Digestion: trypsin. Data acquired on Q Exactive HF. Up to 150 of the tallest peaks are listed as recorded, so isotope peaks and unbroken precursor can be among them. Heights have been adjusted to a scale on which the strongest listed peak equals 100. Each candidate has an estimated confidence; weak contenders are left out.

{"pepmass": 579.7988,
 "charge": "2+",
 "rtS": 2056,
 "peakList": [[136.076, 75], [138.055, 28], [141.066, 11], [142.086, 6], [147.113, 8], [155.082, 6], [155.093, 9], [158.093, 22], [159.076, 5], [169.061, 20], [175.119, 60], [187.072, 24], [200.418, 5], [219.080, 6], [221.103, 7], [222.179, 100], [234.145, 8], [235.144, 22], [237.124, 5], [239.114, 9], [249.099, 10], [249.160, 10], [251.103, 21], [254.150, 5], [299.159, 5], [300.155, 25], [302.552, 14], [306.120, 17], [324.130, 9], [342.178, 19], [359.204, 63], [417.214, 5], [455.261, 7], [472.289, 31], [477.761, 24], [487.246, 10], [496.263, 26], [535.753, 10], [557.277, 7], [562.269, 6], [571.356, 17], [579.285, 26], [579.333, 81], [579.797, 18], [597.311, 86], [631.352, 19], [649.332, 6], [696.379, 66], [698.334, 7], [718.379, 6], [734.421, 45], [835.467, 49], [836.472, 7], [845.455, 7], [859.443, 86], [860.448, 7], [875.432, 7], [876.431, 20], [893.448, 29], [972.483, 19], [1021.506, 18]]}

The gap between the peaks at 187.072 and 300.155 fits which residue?
gap=113.083; residue=leucine or isoleucine (L/I); residue mass=113.084

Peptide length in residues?
It contains 10 residues.

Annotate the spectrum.
y1 +R = 175.119, y3 +PS = 359.204, y4 +H = 496.263, y5 +T = 597.311, y5^2+ = 299.159, y6 +V = 696.379, y7 +Y = 859.443, b2 +EG = 187.072, b3 +I = 300.155, y1-NH3 = 158.093, y3-NH3 = 342.178, y8-H2O^2+ = 477.761, b2-H2O = 169.061, a2 = 159.076, parent^2+ = 579.797, internal TH-H2O = 221.103, internal TH = 239.114, Imm-Y = 136.076, y7 isotope = 860.448

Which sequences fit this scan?
EGIYVTHPSR (prob. 99%)

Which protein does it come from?
DEX1 C-terminal domain-containing protein (KK1_039094, A0A151RAR8), residues 639 to 648.